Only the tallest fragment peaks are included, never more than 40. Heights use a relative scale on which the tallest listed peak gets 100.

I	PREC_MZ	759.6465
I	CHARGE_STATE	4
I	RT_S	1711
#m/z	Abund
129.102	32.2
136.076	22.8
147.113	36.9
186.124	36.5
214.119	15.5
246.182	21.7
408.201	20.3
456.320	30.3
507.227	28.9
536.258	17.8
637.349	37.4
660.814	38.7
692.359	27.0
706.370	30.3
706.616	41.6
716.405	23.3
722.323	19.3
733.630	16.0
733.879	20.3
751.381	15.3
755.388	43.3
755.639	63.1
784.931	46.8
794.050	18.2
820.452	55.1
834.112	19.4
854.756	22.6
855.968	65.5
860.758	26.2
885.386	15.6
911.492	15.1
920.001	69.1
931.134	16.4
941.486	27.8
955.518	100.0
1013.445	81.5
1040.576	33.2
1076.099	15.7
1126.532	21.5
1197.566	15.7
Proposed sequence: NVGHQGEYAGIAQAAHSARGDAFALSPLVK 0.99
Precursor error: +6.4 ppm | Matched intensity: 88% | Cleavages seen: 17 of 29 | Organism: Methanococcus maripaludis | Observed mass: 3034.557 Da | Termini: one end was not made by the enzyme
Fragment ions:
129.102 → y(1)-H2O
136.076 → immonium Y
147.113 → y(1)
186.124 → a(2)
214.119 → b(2)
246.182 → y(2)
408.201 → b(4)
456.320 → y(4)
507.227 → b(10)²⁺
536.258 → b(5)
637.349 → y(19)³⁺
706.370 → y(28)⁴⁺
706.616 → y(28)⁴⁺ 13C
716.405 → y(14)²⁺
722.323 → b(7)
755.388 → parent-NH3⁴⁺
755.639 → parent-NH3⁴⁺ 13C
784.931 → y(15)²⁺
794.050 → b(24)³⁺
820.452 → y(16)²⁺
834.112 → y(25)³⁺
855.968 → y(17)²⁺
860.758 → b(26)³⁺
885.386 → b(8)
911.492 → y(18)-NH3²⁺
920.001 → y(18)²⁺
941.486 → y(28)³⁺
955.518 → y(19)²⁺
1013.445 → b(10)
1040.576 → y(21)²⁺
1076.099 → y(22)²⁺
1126.532 → b(11)
1197.566 → b(12)

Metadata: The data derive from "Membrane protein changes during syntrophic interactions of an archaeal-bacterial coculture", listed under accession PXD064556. The study covers Nitratidesulfovibrio vulgaris str. Hildenborough and Methanococcus maripaludis S2. Sample details: treatment: monoculture; material: whole cells; medium: CCMA medium, anaerobic, 37 °C; time: stationary phase. Enzyme: trypsin. MS instrument: Orbitrap Exploris 480 | fragmentation: HCD.